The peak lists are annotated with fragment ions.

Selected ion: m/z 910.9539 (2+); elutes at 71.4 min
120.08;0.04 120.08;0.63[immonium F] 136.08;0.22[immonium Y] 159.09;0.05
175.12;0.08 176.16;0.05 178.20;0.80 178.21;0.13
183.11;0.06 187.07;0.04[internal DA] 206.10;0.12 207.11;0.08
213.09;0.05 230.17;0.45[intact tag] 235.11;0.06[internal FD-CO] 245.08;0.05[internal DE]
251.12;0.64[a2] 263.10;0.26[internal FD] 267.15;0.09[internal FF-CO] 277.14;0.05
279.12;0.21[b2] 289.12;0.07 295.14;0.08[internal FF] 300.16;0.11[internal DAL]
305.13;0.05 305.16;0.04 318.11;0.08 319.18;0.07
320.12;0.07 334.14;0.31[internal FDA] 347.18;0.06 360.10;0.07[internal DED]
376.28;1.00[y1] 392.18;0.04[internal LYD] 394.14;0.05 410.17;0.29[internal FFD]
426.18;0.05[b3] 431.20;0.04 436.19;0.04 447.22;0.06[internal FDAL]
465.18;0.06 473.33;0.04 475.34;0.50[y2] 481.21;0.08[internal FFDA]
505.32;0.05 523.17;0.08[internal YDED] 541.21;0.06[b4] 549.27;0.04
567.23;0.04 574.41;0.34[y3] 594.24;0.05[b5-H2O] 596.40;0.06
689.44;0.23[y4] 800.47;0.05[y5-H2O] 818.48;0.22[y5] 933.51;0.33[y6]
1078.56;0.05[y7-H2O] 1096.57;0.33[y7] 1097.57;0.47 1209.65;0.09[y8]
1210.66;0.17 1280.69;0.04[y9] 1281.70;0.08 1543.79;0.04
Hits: {"MFFDALYDEDVVK(tmt)": 0.99}
Monoisotopic mass: 1819.8905 Da
Cleavages seen: 11 of 12
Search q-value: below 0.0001
Protein: Eukaryotic translation initiation factor 4 gamma 1 (Eif4g1, Q6NZJ6)
Residues: 1544-1556
Organism: Mus musculus
Residues the ladder does not order: M1-F2

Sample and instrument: Sample origin: Mus musculus. Sample conditions: run type: fraction series; material: liver; genotype: Hlcs floxed; time: 24 h fasted; tmt mix: eGFP-injected control and iCre-injected Hlcs liver knockout; fraction: 14. Proteolytic enzyme: trypsin. The instrument in this experiment was Orbitrap Fusion Lumos; ions were fragmented by HCD.